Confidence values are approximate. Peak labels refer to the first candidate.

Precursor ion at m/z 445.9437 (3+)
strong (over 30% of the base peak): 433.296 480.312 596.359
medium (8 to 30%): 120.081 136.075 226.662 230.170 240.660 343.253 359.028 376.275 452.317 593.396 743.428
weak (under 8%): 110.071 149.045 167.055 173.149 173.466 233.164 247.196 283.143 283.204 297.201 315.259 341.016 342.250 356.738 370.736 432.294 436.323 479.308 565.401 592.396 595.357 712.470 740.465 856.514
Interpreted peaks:
376.275  y1 +K[TMT6plex]
433.296  y2 +G
596.359  y3 +Y
743.428  y4 +F
856.514  y5 +L
343.253  b1 +[TMT6plex]-L
480.312  b2 +H
240.660  b2++
593.396  b3 +L
297.201  b3++
740.465  b4 +F
370.736  b4++
315.259  a1
452.317  a2
565.401  a3
712.470  a4
110.071  H immonium
120.081  F immonium
136.075  Y immonium
230.170  tag ion
Best candidate: [TMT6plex]-LHLFYGK[TMT6plex] - very strong
Modifications: a TMT 6/10/11-plex tag on the N-terminus and a TMT 6/10/11-plex tag on K7; Precursor error: -1.8 ppm; Source protein: Uncharacterized protein (CTHT_0025970, G0S697); Measured neutral mass: 1334.809 Da; Order taken from the database: none

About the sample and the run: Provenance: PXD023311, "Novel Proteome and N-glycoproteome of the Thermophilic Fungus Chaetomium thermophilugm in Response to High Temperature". Material from Thermochaetoides thermophila was analysed. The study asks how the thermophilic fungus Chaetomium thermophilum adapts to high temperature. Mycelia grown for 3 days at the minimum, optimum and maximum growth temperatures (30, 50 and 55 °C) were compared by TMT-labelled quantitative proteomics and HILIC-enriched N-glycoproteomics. Experimental condition: strain: CGMCC 3.17990; material: mycelium; medium: CCM medium; time: 3 days growth; temperature: 30, 50 and 55 °C mixed in one TMT set; fraction: 18. Enzymatic digestion was performed using trypsin. Note that the data were acquired on Q Exactive Plus with HCD fragmentation.